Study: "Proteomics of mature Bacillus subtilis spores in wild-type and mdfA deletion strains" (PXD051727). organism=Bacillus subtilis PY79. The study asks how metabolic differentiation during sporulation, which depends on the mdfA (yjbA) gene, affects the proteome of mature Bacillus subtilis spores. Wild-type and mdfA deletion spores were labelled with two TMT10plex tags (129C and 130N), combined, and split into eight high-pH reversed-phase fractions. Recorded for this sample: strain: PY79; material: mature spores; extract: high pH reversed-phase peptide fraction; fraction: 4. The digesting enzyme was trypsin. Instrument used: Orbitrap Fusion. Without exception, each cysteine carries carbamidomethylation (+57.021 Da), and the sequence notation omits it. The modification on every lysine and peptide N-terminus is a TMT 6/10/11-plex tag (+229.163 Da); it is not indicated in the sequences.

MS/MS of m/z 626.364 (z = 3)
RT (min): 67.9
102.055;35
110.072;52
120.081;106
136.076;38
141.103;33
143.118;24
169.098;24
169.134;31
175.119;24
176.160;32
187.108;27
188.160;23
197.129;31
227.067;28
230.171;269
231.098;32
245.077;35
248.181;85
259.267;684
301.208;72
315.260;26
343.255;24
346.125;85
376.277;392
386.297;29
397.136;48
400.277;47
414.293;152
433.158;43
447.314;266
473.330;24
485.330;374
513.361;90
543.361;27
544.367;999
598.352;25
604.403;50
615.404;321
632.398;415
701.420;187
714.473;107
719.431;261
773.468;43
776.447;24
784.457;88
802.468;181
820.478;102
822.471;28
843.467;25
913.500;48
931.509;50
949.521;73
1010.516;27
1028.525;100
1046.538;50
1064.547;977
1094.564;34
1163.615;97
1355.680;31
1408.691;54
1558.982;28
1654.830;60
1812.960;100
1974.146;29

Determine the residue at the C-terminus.
Lysine, i.e. K.

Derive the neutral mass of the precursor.
1876.070 Da, the result of (m/z minus 1.00728) times 3.

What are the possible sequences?
#1 AIAFSTEDVVAPAK	very strong

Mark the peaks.
102.055 = immonium E | 120.081 = immonium F | 141.103 = AP-CO internal | 169.098 = AP internal | 227.067 = ED-H2O internal | 230.171 = tag ion | 231.098 = TE internal | 245.077 = ED internal | 301.208 = b1 | 346.125 = TED internal | 376.277 = y1 | 386.297 = a2 | 414.293 = b2 | 433.158 = STED internal | 447.314 = y2 | 485.330 = b3 | 544.367 = y3 | 604.403 = a4 | 615.404 = y4 | 632.398 = b4 | 701.420 = b5-H2O | 714.473 = y5 | 719.431 = b5 | 802.468 = b6-H2O | 820.478 = b6 | 931.509 = b7-H2O | 949.521 = b7 | 1046.538 = b8-H2O | 1064.547 = b8 | 1163.615 = b9

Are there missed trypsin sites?
None present.

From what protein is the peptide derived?
Large ribosomal subunit protein uL10 (rplJ, P42923), residues 81 to 94.

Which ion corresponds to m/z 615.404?
Peak m/z 615.404 -> y4: the last 4 residues (APAK), charge 1+.